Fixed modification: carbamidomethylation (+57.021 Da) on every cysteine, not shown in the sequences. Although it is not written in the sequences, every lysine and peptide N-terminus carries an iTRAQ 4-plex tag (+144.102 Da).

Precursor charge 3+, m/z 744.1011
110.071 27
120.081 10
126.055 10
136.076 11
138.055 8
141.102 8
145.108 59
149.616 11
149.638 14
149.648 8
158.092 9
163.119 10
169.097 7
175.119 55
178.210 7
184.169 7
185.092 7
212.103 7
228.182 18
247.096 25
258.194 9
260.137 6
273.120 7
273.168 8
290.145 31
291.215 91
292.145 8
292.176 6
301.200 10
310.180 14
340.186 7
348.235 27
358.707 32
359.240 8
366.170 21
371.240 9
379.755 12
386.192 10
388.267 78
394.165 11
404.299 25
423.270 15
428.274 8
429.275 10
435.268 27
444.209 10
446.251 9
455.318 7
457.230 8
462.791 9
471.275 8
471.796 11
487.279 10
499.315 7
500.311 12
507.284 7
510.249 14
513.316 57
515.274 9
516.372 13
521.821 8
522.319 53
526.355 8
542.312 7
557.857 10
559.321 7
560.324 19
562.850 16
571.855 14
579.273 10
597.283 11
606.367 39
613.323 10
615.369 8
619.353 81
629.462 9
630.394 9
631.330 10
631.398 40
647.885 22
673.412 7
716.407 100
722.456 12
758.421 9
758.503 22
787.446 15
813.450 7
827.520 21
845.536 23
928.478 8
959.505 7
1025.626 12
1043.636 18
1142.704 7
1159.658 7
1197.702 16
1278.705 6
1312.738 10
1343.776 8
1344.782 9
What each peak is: 291.215 (y1), 348.235 (y2), 435.268 (y3), 619.353 (y5), 310.180 (y5++), 716.407 (y6), 358.707 (y6++), 787.446 (y7), 516.372 (b2), 629.462 (b3), 758.503 (b4), 379.755 (b4++), 845.536 (b5), 423.270 (b5++), 471.796 (b6++), 1043.636 (b7), 522.319 (b7++), 1142.704 (b8), 571.855 (b8++), 615.369 (b9++), 371.240 (b4-NH3++), 827.520 (b5-H2O), 462.791 (b6-H2O++), 1025.626 (b7-H2O), 513.316 (b7-H2O++), 562.850 (b8-H2O++), 606.367 (b9-H2O++), 141.102 (int AP-CO), 169.097 (int AP), 185.092 (int SP), 145.108 (intact tag)
Proposed peptide: VKLESPTVSTLAPPSSGK
Assignment confidence: 99%
Also possible: -
Formula: C91[13C]9H172N23[15N]3O30; Backbone bonds with an ion: 14 of 17; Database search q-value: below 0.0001; Organism: Mus musculus; Measured neutral mass: 2229.281 Da

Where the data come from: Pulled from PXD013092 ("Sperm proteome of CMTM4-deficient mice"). Sample from Mus musculus. Recorded for this sample: material: sperm; itraq mix: Cmtm4 knockout and wild type. Protease used: trypsin. MS/MS acquired on Q Exactive.